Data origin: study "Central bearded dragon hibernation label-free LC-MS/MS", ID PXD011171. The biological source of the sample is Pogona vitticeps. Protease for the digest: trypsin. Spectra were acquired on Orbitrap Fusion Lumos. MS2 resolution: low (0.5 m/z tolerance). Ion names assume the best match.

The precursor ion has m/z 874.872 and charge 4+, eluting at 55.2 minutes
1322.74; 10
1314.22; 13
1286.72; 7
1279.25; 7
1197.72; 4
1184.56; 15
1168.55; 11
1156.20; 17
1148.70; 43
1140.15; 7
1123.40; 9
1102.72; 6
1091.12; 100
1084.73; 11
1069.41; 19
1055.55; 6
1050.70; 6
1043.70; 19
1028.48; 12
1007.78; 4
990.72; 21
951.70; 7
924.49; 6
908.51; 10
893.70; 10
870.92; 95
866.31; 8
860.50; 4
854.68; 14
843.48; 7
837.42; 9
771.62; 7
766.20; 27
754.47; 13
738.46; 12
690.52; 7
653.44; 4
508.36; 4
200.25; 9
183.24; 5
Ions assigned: y25^3 990.72 | y9-H2O 1069.41 | y10 1184.56 | y6 754.47 | b23^2 1322.74 | a2 200.25 | y15^2 866.31 | y8 924.49 | y5 653.44
Candidates, best first:
#1 QVGQDGC(cam)GYFEDRRPSANC(cam)DPYAVTEAM(ox)MR 0.55
#2 QVGQDGC(cam)GYFEDRRPSANC(cam)DPYAVTEAMM(ox)R 0.35